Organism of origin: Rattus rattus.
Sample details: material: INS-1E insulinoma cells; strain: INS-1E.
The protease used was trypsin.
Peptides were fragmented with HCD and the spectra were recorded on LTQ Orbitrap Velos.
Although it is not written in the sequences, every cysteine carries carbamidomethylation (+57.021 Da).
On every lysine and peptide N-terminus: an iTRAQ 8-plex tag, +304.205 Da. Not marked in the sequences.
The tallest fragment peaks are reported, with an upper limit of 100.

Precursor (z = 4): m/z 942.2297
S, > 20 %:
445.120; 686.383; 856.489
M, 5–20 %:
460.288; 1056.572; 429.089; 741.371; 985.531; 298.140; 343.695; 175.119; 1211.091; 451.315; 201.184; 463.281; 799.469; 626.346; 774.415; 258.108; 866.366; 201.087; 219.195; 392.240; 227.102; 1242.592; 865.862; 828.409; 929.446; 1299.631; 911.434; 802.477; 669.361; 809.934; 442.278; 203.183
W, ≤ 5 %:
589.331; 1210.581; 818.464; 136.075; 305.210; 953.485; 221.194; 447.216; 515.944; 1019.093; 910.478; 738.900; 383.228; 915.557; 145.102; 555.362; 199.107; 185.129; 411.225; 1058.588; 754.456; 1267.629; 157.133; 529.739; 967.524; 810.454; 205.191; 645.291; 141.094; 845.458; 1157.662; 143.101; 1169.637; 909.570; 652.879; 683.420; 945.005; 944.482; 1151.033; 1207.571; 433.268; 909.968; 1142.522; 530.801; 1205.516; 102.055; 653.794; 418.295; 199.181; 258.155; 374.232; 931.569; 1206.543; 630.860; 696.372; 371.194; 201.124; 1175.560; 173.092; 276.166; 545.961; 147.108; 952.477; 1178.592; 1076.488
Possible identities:
  SAYDSTM(ox)ETM(ox)NYAQIRTIAIIAEGIPEALTR	0.99
Modifications: oxidation on M7 and oxidation on M10; Theoretical neutral mass: 3764.8908 Da; Bonds covered: 18 of 30; Protein: ATP-citrate synthase (Acly, P16638); Location: 576-606; Stretches of unproven order: T9-A19, A28-L29
Peak annotations: 102.055 immonium E | 136.075 immonium Y | 157.133 internal IA-CO | 173.092 internal AE-CO | 175.119 y(1)+ | 185.129 internal IA | 199.107 internal PE-CO | 201.087 internal AE | 227.102 internal PE | 258.108 internal AEG | 258.155 y(2)-H2O+ | 276.166 y(2)+ | 298.140 internal PEA | 305.210 cleaved tag | 343.695 y(6)++ | 371.194 internal IAEG | 392.240 b(1)+ | 411.225 internal IPEA | 442.278 y(4)-H2O+ | 460.288 y(4)+ | 463.281 b(2)+ | 589.331 y(5)+ | 626.346 b(3)+ | 669.361 y(6)-NH3+ | 686.383 y(6)+ | 741.371 b(4)+ | 799.469 y(7)+ | 828.409 b(5)+ | 856.489 y(8)+ | 911.434 b(6)-H2O+ | 929.446 b(6)+ | 967.524 y(9)-H2O+ | 985.531 y(9)+ | 1056.572 y(10)+ | 1076.488 b(7)+ | 1205.516 b(8)+ | 1242.592 b(19)++